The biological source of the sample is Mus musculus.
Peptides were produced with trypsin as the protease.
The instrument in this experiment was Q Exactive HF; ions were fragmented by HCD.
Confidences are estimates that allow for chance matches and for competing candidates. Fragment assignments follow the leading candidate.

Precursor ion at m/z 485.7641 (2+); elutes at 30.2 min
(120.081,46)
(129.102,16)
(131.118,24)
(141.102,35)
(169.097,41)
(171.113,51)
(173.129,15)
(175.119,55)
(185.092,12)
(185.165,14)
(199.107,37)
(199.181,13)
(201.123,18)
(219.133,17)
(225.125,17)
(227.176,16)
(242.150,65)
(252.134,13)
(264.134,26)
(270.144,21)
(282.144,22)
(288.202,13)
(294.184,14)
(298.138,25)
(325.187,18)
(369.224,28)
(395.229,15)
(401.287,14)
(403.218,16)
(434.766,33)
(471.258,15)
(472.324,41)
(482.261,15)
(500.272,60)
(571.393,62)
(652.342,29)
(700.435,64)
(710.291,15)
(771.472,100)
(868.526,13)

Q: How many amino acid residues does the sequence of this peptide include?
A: It has 9 residues.

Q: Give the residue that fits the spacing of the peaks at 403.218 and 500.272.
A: The gap amounts to 97.054; the matching residue is proline (P) at residue mass 97.053.

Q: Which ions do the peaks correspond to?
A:
- 219.133: y2
- 403.218: y4
- 500.272: y5
- 242.150: b2
- 471.258: b4
- 201.123: y2-H2O
- 482.261: y5-H2O
- 225.125: b2-NH3
- 325.187: b3-H2O
- 264.134: internal PPS-H2O
- 282.144: internal PPS
- 395.229: internal PPSL

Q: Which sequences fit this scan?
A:
#1 LQTQPPSLS (confident)

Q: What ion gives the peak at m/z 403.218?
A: m/z 403.218 is labelled y4, which refers to the last 4 residues (PSLS), charge 1+.

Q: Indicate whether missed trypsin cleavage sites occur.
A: It has none.

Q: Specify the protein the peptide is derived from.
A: Mitochondrial carnitine/acylcarnitine carrier protein (Slc25a20, Q9Z2Z6), residues 38 to 46.